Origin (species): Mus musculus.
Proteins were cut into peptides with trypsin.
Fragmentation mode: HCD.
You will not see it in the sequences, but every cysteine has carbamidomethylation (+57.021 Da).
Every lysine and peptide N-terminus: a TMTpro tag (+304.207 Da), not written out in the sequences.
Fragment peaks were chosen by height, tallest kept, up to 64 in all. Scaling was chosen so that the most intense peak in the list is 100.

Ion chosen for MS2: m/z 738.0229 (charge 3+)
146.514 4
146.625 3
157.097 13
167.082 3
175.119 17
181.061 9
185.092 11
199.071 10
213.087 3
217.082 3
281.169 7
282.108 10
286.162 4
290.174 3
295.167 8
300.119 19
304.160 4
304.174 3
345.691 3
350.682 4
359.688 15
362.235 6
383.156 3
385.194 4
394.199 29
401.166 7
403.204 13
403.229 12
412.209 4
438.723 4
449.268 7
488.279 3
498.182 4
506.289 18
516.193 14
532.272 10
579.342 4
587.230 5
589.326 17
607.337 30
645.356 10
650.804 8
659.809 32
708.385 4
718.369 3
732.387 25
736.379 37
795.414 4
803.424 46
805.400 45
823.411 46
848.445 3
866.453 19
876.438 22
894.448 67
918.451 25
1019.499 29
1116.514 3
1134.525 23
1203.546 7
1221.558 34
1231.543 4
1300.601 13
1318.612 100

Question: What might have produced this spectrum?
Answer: {"GSGTESAPSDTDASLEVER": "high, 99%"}

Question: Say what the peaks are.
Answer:
* 175.119 = y1
* 304.160 = y2
* 403.229 = y3
* 532.272 = y4
* 645.356 = y5
* 732.387 = y6
* 803.424 = y7
* 918.451 = y8
* 1019.499 = y9
* 1134.525 = y10
* 1221.558 = y11
* 1318.612 = y12
* 659.809 = y12^2
* 362.235 = b1
* 449.268 = b2
* 506.289 = b3
* 607.337 = b4
* 736.379 = b5
* 823.411 = b6
* 894.448 = b7
* 1116.514 = y10-H2O
* 1203.546 = y11-H2O
* 1300.601 = y12-H2O
* 650.804 = y12-H2O^2
* 488.279 = b3-H2O
* 589.326 = b4-H2O
* 718.369 = b5-H2O
* 805.400 = b6-H2O
* 876.438 = b7-H2O
* 579.342 = a4
* 708.385 = a5
* 795.414 = a6
* 866.453 = a7
* 157.097 = int(PS-CO)
* 167.082 = int(PS-H2O)
* 185.092 = int(PS)
* 199.071 = int(ES-H2O)
* 217.082 = int(ES)
* 282.108 = int(PSD-H2O)
* 300.119 = int(PSD)
* 401.166 = int(PSDT)
* 516.193 = int(PSDTD)
* 587.230 = int(PSDTDA)

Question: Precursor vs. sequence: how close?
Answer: Against the calculated m/z of 738.0227, the error is +0.2 ppm.

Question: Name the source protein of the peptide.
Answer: Tectonin beta-propeller repeat-containing protein 1 (Tecpr1, Q80VP0), residues 405 to 423.

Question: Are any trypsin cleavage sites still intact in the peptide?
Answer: None present.